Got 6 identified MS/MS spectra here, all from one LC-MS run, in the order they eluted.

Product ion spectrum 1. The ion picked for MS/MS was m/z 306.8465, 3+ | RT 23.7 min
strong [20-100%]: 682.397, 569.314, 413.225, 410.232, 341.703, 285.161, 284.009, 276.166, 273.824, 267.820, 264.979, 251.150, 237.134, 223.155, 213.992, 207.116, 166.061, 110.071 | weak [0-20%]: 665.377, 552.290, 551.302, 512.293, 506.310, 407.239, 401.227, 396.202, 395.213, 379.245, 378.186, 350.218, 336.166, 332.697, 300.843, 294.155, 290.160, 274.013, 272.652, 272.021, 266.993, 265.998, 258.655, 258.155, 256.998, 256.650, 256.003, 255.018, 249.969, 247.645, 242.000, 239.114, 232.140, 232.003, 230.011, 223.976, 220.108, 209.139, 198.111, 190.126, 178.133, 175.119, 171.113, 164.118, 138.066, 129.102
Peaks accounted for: 175.119 -> y1 +R; 276.166 -> y2 +T; 413.225 -> y3 +H; 207.116 -> y3^2; 512.293 -> y4 +V; 256.650 -> y4^2; 569.314 -> y5 +G; 285.161 -> y5^2; 682.397 -> y6 +L; 341.703 -> y6^2; 410.232 -> y7^2 +H; 273.824 -> y7^3; 237.134 -> b2 +VH; 350.218 -> b3 +L; 407.239 -> b4 +G; 506.310 -> b5 +V; 258.155 -> y2-18; 395.213 -> y3-18; 396.202 -> y3-17; 198.111 -> y3-18^2; 247.645 -> y4-18^2; 551.302 -> y5-18; 552.290 -> y5-17; 665.377 -> y6-17; 332.697 -> y6-18^2; 401.227 -> y7-18^2; 209.139 -> a2; 379.245 -> a4; 300.843 -> precursor-18^3; 171.113 -> internal LG; 223.155 -> internal HL-28; 239.114 -> internal HT; 251.150 -> internal HL; 294.155 -> internal GVH; 110.071 -> imm. H
Proposed peptides:
* VHLGVHTR | 0.99

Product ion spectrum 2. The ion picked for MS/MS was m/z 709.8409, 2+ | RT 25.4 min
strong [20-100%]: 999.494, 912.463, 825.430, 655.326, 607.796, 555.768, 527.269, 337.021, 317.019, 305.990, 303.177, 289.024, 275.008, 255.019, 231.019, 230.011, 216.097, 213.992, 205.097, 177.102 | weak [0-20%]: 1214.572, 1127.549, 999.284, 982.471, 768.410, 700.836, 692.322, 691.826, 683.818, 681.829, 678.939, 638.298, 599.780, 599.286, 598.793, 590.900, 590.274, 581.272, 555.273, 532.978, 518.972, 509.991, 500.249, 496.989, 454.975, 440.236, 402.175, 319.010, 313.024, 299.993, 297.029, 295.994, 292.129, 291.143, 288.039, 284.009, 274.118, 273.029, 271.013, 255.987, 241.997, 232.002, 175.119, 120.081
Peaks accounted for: 175.119 -> y1 +R; 303.177 -> y2 +Q; 440.236 -> y3 +H; 527.269 -> y4 +S; 655.326 -> y5 +Q; 768.410 -> y6 +L; 825.430 -> y7 +G; 912.463 -> y8 +S; 999.494 -> y9 +S; 500.249 -> y9^2; 1127.549 -> y10 +Q; 607.796 -> y11^2 +S; 205.097 -> b2 +GF; 292.129 -> b3 +S; 638.298 -> y5-17; 982.471 -> y9-17; 555.273 -> y10-18^2; 555.768 -> y10-17^2; 598.793 -> y11-18^2; 599.286 -> y11-17^2; 274.118 -> b3-18; 402.175 -> b4-18; 177.102 -> a2; 700.836 -> precursor-18^2; 216.097 -> internal SQ; 120.081 -> imm. F
Proposed peptides:
* GFSQSSGLQSHQR | 0.99

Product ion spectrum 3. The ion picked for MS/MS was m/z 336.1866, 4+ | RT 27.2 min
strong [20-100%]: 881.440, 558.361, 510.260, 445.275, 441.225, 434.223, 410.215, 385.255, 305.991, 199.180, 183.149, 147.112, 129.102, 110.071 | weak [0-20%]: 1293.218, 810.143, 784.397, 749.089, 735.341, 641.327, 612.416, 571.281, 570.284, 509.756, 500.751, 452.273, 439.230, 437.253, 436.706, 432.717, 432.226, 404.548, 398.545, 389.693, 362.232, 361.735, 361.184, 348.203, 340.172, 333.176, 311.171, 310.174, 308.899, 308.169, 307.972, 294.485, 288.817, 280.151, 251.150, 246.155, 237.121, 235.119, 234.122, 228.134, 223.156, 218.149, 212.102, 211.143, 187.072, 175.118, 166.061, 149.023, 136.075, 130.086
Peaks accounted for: 147.112 -> y1 +K; 333.176 -> y3 +GE; 434.223 -> y4 +T; 571.281 -> y5 +H; 784.397 -> y7 +NV; 881.440 -> y8 +P; 441.225 -> y8^2; 294.485 -> y8^3; 509.756 -> y9^2 +H; 340.172 -> y9^3; 410.215 -> y11^3 +PL; 211.143 -> b2 +LP; 129.102 -> y1-18; 130.086 -> y1-17; 432.226 -> y8-18^2; 432.717 -> y8-17^2; 500.751 -> y9-18^2; 183.149 -> a2; 311.171 -> internal PNV; 348.203 -> internal PLH; 110.071 -> imm. H; 510.260 -> y9^2+i
Proposed peptides:
* LPLHPNVHTGEK | 0.99

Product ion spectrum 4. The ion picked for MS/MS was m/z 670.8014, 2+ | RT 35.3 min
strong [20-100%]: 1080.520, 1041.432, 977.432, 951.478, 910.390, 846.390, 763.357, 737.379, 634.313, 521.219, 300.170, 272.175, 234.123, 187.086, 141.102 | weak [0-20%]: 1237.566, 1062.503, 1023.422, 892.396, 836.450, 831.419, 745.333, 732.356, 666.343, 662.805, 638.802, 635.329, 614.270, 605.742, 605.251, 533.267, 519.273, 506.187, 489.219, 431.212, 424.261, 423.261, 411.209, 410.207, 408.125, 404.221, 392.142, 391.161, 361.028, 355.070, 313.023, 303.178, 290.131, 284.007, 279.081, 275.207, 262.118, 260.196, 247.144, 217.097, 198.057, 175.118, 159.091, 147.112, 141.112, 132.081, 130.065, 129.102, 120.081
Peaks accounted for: 175.118 -> y1 +R; 303.178 -> y2 +Q; 404.221 -> y3 +T; 533.267 -> y4 +E; 634.313 -> y5 +T; 763.357 -> y6 +E; 910.390 -> y7 +M(+15.99); 1041.432 -> y8 +M; 521.219 -> y8^2; 300.170 -> b2 +LW; 431.212 -> b3 +M; 846.390 -> y7-64; 977.432 -> y8-64; 1023.422 -> y8-18; 489.219 -> y8-64^2; 605.251 -> y9-18^2; 605.742 -> y9-17^2; 272.175 -> a2; 638.802 -> precursor-64^2; 279.081 -> internal MM(+15.99); 408.125 -> internal MM(+15.99)E; 159.091 -> imm. W
Proposed peptides:
* LWMM(+15.99)ETETQR | 0.99

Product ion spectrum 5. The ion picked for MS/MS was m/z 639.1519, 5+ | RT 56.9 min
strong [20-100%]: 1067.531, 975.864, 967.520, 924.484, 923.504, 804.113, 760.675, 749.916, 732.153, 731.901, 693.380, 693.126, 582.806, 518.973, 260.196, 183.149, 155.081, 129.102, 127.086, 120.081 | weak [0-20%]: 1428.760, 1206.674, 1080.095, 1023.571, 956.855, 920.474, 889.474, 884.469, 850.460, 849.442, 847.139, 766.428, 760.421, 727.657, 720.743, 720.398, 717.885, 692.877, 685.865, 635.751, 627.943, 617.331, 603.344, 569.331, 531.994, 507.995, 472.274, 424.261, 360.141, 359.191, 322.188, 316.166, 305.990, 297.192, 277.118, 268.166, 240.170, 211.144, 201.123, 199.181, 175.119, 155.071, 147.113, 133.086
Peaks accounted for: 147.113 -> y1 +K; 260.196 -> y2 +L; 472.274 -> y8^2; 685.865 -> y11^2 +YTY; 749.916 -> y12^2 +K; 923.504 -> y15^2 +FTV; 1023.571 -> y17^2 +IS; 1080.095 -> y18^2 +I; 720.398 -> y18^3; 155.081 -> b2 +GP; 268.166 -> b3 +L; 424.261 -> b5 +GV; 129.102 -> y1-18; 127.086 -> a2; 240.170 -> a3; 635.751 -> precursor-17^5; 360.141 -> internal TEE; 120.081 -> imm. F
Proposed peptides:
* GPLGVTEELHIISFTVKYTYQGLKQELK | 0.90

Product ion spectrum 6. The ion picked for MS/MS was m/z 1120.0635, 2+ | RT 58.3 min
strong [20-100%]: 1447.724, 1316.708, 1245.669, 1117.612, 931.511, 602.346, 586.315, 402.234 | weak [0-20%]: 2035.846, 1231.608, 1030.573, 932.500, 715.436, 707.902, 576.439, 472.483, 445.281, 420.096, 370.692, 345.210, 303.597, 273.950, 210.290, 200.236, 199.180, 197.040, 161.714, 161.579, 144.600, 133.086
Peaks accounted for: 345.210 -> y3 +PTK; 402.234 -> y4 +G; 602.346 -> y6 +SL; 715.436 -> y7 +L; 931.511 -> y9 +SE; 1030.573 -> y10 +V; 1117.612 -> y11 +S; 1245.669 -> y12 +Q; 1316.708 -> y13 +A; 1447.724 -> y14 +M; 199.180 -> a2
Proposed peptides:
* LLDGMNFMAQSVSELSLGPTK with an M+1 precursor | 0.90

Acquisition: This sample is of Homo sapiens origin. The peptides come from proteins digested with trypsin. Acquired with HCD fragmentation.